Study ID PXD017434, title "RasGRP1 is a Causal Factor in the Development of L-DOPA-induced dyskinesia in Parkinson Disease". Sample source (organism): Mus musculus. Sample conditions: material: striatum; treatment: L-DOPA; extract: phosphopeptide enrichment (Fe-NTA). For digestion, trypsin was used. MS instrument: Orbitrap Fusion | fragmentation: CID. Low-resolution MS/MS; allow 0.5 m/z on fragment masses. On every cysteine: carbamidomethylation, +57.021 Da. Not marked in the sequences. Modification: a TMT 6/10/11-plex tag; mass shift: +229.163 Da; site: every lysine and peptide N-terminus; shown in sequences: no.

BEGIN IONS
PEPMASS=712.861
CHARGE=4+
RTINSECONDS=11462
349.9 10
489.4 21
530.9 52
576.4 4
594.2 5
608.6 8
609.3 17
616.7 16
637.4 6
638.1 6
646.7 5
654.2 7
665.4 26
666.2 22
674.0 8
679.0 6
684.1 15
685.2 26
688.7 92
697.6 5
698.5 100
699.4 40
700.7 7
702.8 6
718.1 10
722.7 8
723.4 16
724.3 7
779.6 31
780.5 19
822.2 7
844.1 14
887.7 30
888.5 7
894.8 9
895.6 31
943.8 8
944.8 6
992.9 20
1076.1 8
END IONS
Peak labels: {"y4": 489.4, "y9++": 530.9, "y11++": 665.4, "y12++": 723.4, "y13++": 779.6, "y14++": 844.1, "y15++": 887.7, "y18+++": 718.1, "b6": 698.5, "b6++": 349.9, "b12++": 702.8, "y11-H3PO4++": 616.7, "y12-H3PO4++": 674.0, "b12-H3PO4++": 654.2, "b5-H2O or y10++": 609.3, "b16-H3PO4++ or b15++": 894.8, "p-H3PO4++++": 688.7}
Proposed peptides: {"GSVGPAPS[Phospho]LSELDLRPPS[Phospho]PINLSR": "likely", "GSVGPAPSLS[Phospho]ELDLRPPS[Phospho]PINLSR": "long shot"}
The doubt is over which residue is modified.
From protein: Proline-rich transmembrane protein 3 (Prrt3, Q6PE13)
Species: Mus musculus
Measured neutral mass: 2847.415 Da